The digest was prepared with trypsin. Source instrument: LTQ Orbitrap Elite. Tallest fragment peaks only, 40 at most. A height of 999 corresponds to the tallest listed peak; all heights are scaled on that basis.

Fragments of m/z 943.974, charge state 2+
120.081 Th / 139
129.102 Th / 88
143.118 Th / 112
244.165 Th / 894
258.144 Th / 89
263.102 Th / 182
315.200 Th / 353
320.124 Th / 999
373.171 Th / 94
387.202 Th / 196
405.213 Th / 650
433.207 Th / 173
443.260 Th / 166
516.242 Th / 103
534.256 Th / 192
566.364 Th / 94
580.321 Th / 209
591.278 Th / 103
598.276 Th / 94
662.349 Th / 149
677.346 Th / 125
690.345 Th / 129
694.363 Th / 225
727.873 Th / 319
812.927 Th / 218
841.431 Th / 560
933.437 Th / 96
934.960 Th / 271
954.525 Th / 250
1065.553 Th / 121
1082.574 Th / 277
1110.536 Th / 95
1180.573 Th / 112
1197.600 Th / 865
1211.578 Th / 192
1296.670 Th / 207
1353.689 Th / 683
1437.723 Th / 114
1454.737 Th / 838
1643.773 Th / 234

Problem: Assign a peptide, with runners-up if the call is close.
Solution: FDGITGVDQIFNHQAPK 99%

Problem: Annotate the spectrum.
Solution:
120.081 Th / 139 imm(F)
129.102 Th / 88 y1-H2O
143.118 Th / 112 unknown
244.165 Th / 894 y2
258.144 Th / 89 internal-TGV
263.102 Th / 182 b2
315.200 Th / 353 y3
320.124 Th / 999 b3
373.171 Th / 94 internal-TGVD
387.202 Th / 196 unknown
405.213 Th / 650 a4
433.207 Th / 173 b4
443.260 Th / 166 y4
516.242 Th / 103 b5-H2O
534.256 Th / 192 b5
566.364 Th / 94 unknown
580.321 Th / 209 y5
591.278 Th / 103 b6
598.276 Th / 94 unknown
662.349 Th / 149 a7
677.346 Th / 125 y12++
690.345 Th / 129 b7
694.363 Th / 225 y6
727.873 Th / 319 y13++
812.927 Th / 218 y15++
841.431 Th / 560 y7
933.437 Th / 96 b9
934.960 Th / 271 parent-H2O++
954.525 Th / 250 unknown
1065.553 Th / 121 y9-NH3
1082.574 Th / 277 y9
1110.536 Th / 95 unknown
1180.573 Th / 112 y10-NH3
1197.600 Th / 865 y10
1211.578 Th / 192 unknown
1296.670 Th / 207 y11
1353.689 Th / 683 y12
1437.723 Th / 114 y13-NH3
1454.737 Th / 838 y13
1643.773 Th / 234 b15

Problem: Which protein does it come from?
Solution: Beta/gamma crystallin 'Greek key' domain-containing protein (POCTA_138.1.T1090058, A0A8S1WZK8, Paramecium octaurelia), residues 497 to 513.